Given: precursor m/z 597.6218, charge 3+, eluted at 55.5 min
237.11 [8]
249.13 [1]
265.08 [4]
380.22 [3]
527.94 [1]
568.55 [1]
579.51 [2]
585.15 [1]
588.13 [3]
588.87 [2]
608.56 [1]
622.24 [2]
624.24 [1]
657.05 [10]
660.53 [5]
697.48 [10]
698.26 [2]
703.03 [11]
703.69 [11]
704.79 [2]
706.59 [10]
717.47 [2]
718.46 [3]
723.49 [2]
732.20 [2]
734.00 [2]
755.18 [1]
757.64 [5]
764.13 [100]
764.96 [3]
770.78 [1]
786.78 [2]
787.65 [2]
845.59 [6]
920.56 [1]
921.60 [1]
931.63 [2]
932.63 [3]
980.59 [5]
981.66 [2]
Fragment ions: 657.05 (y(11)++), 706.59 (y(12)++ +V), 764.13 (y(13)++ +D), 845.59 (y(14)++ +Y), 265.08 (b(2) +TY), 380.22 (b(3) +D), 697.48 (y(12)-H2O++), 237.11 (a(2))
Peptide call: TYDVVDYVLN[Deamidated]GEM[Oxidation]KK
Confidence in the match: 0.75
Other possibilities: other (prob. 0.25)
Neutral mass: 1789.844 Da

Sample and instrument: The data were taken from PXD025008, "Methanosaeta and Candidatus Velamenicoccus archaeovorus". Recorded for this sample: run type: fraction series; organism: Methanosaeta and Candidatus Velamenicoccus archaeovorus (enrichment culture); material: cells; medium: methanogenic medium with limonene as carbon source; fraction: gel slice 10. Peptides were produced with trypsin as the protease. Instrument and fragmentation method: LTQ Orbitrap Velos, CID. Expect fragment mass errors of up to 0.5 m/z.